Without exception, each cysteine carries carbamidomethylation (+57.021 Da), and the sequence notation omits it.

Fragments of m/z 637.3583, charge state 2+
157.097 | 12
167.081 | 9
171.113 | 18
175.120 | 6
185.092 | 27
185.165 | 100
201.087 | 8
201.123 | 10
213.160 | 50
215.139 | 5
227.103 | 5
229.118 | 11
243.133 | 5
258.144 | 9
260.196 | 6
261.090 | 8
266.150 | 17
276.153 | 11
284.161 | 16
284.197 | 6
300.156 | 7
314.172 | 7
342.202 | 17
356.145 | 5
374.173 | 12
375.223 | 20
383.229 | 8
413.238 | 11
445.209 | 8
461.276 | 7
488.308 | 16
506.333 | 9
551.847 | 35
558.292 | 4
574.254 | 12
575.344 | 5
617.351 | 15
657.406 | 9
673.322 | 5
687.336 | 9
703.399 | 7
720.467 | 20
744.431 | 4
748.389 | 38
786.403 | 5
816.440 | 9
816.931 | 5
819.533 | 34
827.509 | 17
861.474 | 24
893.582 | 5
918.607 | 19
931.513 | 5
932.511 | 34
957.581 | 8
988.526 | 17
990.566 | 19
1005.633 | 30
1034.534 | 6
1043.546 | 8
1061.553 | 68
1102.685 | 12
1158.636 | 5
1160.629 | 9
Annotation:
185.165 a2
201.087 int EA
201.123 int VE-CO
213.160 b2
215.139 int EI-CO
229.118 int VE
243.133 int EI
258.144 y2-H2O
261.090 int ME
276.153 y2
300.156 int VEA
314.172 int EAI
342.202 b3
374.173 int IME
375.223 y3
413.238 b4
445.209 int EAIM
488.308 y4
617.351 y5
748.389 y6
786.403 b7
861.474 y7
932.511 y8
1043.546 y9-H2O
1061.553 y9
1160.629 y10
Likeliest peptide: LVEAIMEIVEK 0.99
Formula: C57H100N12O18S
Calculated monoisotopic mass: 1272.6999 Da
Matched intensity: 53%
Backbone bonds with an ion: 9 of 10
From protein: Phosphoribosylformylglycinamidine synthase subunit PurL (purL, O67691)
Protein's organism: Aquifex aeolicus
Likely interfering peptide: VAPSVVTIFVIK [z=2] - b2 171.113, y2 260.196, y4 506.333, y6 720.467, y7 819.533, y8 918.607, y9 1005.633, y10 1102.685

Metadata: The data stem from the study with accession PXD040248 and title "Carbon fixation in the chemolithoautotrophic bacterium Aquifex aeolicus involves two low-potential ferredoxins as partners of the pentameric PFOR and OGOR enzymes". Sample species: Aquifex aeolicus. Sample conditions: strain: VF5; material: cells; medium: SME mineral medium with thiosulfate under H2/CO2; time: late exponential phase; extract: total protein extract (5% SDS), S-Trap digestion. The peptides result from digestion with trypsin. Fragmentation by HCD; spectra measured on Q Exactive.